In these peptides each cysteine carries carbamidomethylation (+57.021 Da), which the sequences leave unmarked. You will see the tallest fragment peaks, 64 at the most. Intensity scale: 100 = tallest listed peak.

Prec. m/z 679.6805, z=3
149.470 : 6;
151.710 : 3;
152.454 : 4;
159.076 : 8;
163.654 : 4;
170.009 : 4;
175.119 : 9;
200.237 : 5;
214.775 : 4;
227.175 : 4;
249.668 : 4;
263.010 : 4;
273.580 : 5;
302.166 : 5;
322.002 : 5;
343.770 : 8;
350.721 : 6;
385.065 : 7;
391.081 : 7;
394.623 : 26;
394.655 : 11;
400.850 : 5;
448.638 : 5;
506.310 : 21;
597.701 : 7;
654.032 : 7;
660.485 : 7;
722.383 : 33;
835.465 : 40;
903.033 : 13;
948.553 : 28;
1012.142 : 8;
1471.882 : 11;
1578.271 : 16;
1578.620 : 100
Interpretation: SAADACAIDTLLITDALFR
Posterior probability: 90%
Molecular formula: C88H145N23O30S; Theoretical neutral mass: 2036.0248 Da; Cleavages seen: 6 of 18
Marked peaks: 159.076 is b2, 175.119 is y1, 302.166 is y5-H2O²⁺, 506.310 is y4, 722.383 is y6, 835.465 is y7, 948.553 is y8

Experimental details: The sample was sourced from Schistosoma mansoni. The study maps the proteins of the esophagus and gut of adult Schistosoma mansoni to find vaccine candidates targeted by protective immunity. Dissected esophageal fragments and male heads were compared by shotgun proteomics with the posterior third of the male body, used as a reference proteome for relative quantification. The sample: material: esophageal fragment; time: adult, 45 days after mouse infection. Proteolysis was carried out with trypsin.